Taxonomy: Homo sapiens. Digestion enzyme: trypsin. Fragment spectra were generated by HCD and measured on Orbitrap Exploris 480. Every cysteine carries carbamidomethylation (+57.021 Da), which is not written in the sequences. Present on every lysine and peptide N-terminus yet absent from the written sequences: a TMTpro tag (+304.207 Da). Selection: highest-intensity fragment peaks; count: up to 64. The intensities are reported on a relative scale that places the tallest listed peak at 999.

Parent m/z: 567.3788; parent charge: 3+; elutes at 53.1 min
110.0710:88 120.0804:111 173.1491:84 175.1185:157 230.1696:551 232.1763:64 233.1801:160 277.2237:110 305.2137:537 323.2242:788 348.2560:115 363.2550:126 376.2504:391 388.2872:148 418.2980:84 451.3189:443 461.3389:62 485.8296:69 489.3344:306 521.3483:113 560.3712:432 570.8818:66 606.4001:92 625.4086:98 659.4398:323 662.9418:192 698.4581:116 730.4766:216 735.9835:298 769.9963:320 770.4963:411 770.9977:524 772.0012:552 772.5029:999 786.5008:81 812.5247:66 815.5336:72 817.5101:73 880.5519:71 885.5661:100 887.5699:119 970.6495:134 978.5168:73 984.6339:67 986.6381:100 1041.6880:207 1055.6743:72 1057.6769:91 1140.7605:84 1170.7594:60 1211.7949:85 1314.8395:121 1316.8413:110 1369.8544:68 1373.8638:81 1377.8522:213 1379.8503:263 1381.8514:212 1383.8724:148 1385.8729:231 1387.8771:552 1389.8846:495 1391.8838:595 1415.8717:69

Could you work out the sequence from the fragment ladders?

For the precursor at m/z 567.3788 in charge state 3+, the neutral mass is 1699.115 Da.

The y series is read from the C-terminus and starts from water plus a proton (19.018):
y1 451.3189: +432.3011 = K(+304.21)
y3 970.6495: +519.3306 = a gap consistent with K(+304.21) + S
y4 1041.6880: +71.0385 = A
y5 1140.7605: +99.0725 = V
y6 1211.7949: +71.0344 = A
Subtract the last y ion from the whole peptide (MH+): 488.33 = a gap consistent with A + L/I, after taking off the terminal +304.21

b ladder from the N-terminus, baseline proton = 1.007:
b1 376.2504: +375.2431 = A with the terminal +304.21
b2 489.3344: +113.0840 = L/I
b3 560.3712: +71.0368 = A
b4 659.4398: +99.0686 = V
b5 730.4766: +71.0368 = A
b6 817.5101: +87.0335 = S
MH+ less water exceeds the last b ion by 864.60, corresponding to maybe K(+304.21) + K(+304.21)

Given the precursor mass, the b ion at 817.5101 and the y ion at 451.3189 break bonds that are 432.30 apart: K(+304.21)

The matching sequence is ALAVASKK, which has a calculated mass of 1699.118 Da. The mass differences alone cannot distinguish L from I.

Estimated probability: 0.99
Fragment matches:
* 305.2137 = tag ion
* 451.3189 = y1
* 560.3712 = b3
* 376.2504 = b1
* 659.4398 = b4
* 489.3344 = b2
* 730.4766 = b5
* 1041.6880 = y4
* 662.9418 = y7++
* 970.6495 = y3
* 348.2560 = a1
* 521.3483 = y4++
* 625.4086 = b7++
* 606.4001 = y6++
* 1211.7949 = y6
* 1140.7605 = y5
* 817.5101 = b6
* 485.8296 = y3++
* 570.8818 = y5++
* 461.3389 = a2